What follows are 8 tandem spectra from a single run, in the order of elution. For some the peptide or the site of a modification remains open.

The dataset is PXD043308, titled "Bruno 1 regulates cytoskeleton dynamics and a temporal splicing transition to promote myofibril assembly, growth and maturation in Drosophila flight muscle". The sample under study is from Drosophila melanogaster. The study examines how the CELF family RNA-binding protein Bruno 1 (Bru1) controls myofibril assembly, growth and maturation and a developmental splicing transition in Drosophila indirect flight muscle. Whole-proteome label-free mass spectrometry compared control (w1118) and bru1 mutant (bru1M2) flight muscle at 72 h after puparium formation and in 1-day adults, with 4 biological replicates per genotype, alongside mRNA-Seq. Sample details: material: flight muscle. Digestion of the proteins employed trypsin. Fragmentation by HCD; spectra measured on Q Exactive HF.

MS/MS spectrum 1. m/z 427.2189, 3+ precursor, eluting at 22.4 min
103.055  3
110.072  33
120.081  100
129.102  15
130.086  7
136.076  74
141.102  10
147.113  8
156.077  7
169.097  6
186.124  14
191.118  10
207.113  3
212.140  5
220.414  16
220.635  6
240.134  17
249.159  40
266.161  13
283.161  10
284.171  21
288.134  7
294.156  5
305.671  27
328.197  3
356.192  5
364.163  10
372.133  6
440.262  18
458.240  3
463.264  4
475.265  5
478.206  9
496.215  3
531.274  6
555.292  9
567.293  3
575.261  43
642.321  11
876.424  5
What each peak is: 110.072 [H immonium], 120.081 [F immonium], 129.102 [y1-H2O], 130.086 [y1-NH3], 136.076 [Y immonium], 147.113 [y1], 191.118 [a2], 220.635 [y4^2], 266.161 [y2-H2O], 284.171 [y2], 294.156 [GVH internal], 328.197 [AK[Carbamidomethyl]A internal], 440.262 [y4], 458.240 [b4-NH3], 475.265 [b4], 531.274 [y9^2], 555.292 [y5], 642.321 [y6], 876.424 [y8]
Best match: FAK[Carbamidomethyl]AYSDGVHK
Conf.: 90%
Formula: C58H86N16O17
Intensity explained: 59%
Bond coverage: 8 of 10

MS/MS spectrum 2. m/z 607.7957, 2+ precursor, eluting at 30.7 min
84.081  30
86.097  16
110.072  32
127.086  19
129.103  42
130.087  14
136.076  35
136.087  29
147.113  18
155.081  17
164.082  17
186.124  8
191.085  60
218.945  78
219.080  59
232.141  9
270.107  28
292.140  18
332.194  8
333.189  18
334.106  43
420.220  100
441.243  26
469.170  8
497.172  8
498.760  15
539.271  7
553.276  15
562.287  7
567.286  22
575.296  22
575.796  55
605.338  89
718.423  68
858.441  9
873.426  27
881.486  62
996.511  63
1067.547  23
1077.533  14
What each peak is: 86.097 [L/I immonium], 136.076 [Y immonium], 155.081 [b2-CH4SO], 191.085 [a2], 219.080 [b2], 232.141 [y2], 270.107 [b3-CH4SO], 333.189 [y3], 334.106 [b3], 420.220 [y4], 441.243 [y7^2], 497.172 [b4], 498.760 [y8^2], 575.796 [parent-CH4SO^2], 605.338 [y5], 718.423 [y6], 881.486 [y7], 996.511 [y8], 1067.547 [y9]
Best match: M[Oxidation]ADYLK[Carbamidomethyl]STGR
Conf.: 90%
Formula: C50H83N15O18S
Intensity explained: 64%
Bond coverage: 8 of 9
Protein's organism: Drosophila melanogaster

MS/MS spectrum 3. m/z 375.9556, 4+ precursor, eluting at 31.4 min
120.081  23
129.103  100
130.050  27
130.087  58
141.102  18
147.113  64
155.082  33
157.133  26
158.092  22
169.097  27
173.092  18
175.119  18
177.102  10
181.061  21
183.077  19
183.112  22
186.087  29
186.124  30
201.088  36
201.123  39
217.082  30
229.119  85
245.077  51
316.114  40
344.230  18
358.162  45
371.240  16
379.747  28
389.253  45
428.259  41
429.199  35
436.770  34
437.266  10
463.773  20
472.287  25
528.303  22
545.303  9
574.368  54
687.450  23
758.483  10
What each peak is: 129.103 [y1-H2O], 130.087 [y1-NH3], 147.113 [y1], 158.092 [AN-CO internal], 173.092 [EA-CO internal], 183.077 [EA-H2O internal], 186.087 [AN internal], 186.124 [GK internal], 201.088 [EA internal], 201.123 [a2], 217.082 [DE-CO internal], 229.119 [b2], 245.077 [DE internal], 316.114 [DEA internal], 344.230 [y6^2], 358.162 [b3], 371.240 [y4-H2O], 379.747 [y7^2], 389.253 [y4], 428.259 [y8-NH3^2], 429.199 [b4], 436.770 [y8^2], 463.773 [y9-NH3^2], 472.287 [y9^2], 574.368 [y5], 687.450 [y6], 758.483 [y7]
Best match: LDEAEANALK[Carbamidomethyl]GGKK
Conf.: 70%

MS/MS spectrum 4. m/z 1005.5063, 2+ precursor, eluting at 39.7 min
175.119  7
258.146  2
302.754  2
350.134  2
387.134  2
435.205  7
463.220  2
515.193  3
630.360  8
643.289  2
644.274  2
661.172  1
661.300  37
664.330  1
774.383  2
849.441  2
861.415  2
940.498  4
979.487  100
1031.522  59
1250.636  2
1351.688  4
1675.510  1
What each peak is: 175.119 [y1], 664.330 [y6], 849.441 [y7], 1250.636 [y11], 1351.688 [y12]
Best match: TESVEITSSQVK[Carbamidomethyl]SSSEVR
Conf.: 40%

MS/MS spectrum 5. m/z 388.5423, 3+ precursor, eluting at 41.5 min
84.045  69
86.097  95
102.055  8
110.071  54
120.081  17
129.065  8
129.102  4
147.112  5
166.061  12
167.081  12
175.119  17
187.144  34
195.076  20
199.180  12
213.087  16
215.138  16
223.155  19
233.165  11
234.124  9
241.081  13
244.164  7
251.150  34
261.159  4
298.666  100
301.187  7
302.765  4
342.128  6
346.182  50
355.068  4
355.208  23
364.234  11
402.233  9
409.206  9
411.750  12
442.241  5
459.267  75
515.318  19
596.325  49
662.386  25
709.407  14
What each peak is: 84.045 [E-H2O immonium], 86.097 [L/I immonium], 102.055 [a1], 110.071 [H immonium], 175.119 [y1], 187.144 [TL-CO internal], 213.087 [a2], 215.138 [TL internal], 223.155 [IH-CO internal], 241.081 [b2], 251.150 [IH internal], 298.666 [y5^2], 342.128 [b3], 346.182 [y3], 355.208 [y6^2], 364.234 [LIH internal], 411.750 [y7^2], 442.241 [y4-NH3], 459.267 [y4], 596.325 [y5], 709.407 [y6]
Best match: EE[Dehydrated]TLIHIGNR
Conf.: 35%
Competing matches: E[Dehydrated]ETLIHIGNR [35%]; EET[Dehydrated]LIHIGNR [25%]
Same sequence; the site is what is uncertain.
Protein's organism: Drosophila melanogaster

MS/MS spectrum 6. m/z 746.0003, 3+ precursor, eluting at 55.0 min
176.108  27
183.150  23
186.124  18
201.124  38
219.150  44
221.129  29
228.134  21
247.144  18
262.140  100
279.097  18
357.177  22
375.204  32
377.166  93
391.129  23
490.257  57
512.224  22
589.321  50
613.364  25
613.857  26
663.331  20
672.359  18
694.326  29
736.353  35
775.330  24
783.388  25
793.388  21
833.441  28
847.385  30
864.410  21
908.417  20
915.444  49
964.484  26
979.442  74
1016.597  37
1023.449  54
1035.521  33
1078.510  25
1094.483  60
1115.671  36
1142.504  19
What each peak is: 221.129 [a2], 262.140 [y2], 279.097 [YD internal], 377.166 [y3], 391.129 [DQM[Oxidation] internal], 490.257 [y4], 512.224 [b8^2], 589.321 [y5], 672.359 [y6-CH4SO], 694.326 [b5], 736.353 [y6], 793.388 [b6], 847.385 [y7-NH3], 864.410 [y7], 908.417 [b7], 915.444 [y8-CH4SO], 979.442 [y8], 1023.449 [b8], 1078.510 [y9-CH4SO], 1094.483 [b9], 1142.504 [y9]
Best match: FTMK[Carbamidomethyl]EVDDAYDQM[Oxidation]VIDDK
Conf.: 60%
Competing matches: FTMKE[Carbamidomethyl]VDDAYDQM[Oxidation]VIDDK [10%]
Same sequence; the site is what is uncertain.

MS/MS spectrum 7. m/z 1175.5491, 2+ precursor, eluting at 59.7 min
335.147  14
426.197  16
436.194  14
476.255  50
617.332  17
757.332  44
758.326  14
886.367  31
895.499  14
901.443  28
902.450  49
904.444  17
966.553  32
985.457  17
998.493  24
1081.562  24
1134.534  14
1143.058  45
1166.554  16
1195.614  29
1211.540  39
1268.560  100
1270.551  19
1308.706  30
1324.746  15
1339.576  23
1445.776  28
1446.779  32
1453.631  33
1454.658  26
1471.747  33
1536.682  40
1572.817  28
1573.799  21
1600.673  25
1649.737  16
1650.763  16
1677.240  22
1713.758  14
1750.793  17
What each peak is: 335.147 [y2], 436.194 [y3], 617.332 [b6-H2O], 757.332 [y6], 886.367 [y7], 985.457 [y8], 1211.540 [y10], 1268.560 [y11], 1339.576 [y12], 1453.631 [y13], 1536.682 [y14-CH4SO], 1600.673 [y14], 1713.758 [y15]
Best match: GVYTLTIM[Oxidation]NAGPEVEGTYTC[Carbamidomethyl]R as its M+2 isotope
Conf.: 99%
Formula: C100H158N26O35S2
Intensity explained: 38%
Bond coverage: 11 of 20
Protein's organism: Drosophila melanogaster

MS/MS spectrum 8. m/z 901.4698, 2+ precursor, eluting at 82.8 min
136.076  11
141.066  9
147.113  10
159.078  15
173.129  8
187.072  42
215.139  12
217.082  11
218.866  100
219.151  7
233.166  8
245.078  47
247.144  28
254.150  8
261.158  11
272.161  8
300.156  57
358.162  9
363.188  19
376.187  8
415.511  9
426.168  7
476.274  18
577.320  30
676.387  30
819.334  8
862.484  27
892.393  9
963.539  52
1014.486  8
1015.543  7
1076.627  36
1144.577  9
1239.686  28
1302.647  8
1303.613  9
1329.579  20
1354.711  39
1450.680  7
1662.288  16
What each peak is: 136.076 [Y immonium], 147.113 [y1], 159.078 [a2], 187.072 [b2], 215.139 [LT internal], 217.082 [SE internal], 233.166 [LF-CO internal], 261.158 [LF internal], 272.161 [a3], 300.156 [b3], 363.188 [y3], 376.187 [LFD internal], 426.168 [FDY internal], 476.274 [y4], 577.320 [y5], 676.387 [y6], 862.484 [y8], 963.539 [y9], 1076.627 [y10], 1239.686 [y11], 1354.711 [y12]
Best match: GELFDYLTSVVTLSEK as its M+1 isotope
Conf.: 99%
Formula: C82H129N17O28
Intensity explained: 60%
Bond coverage: 12 of 15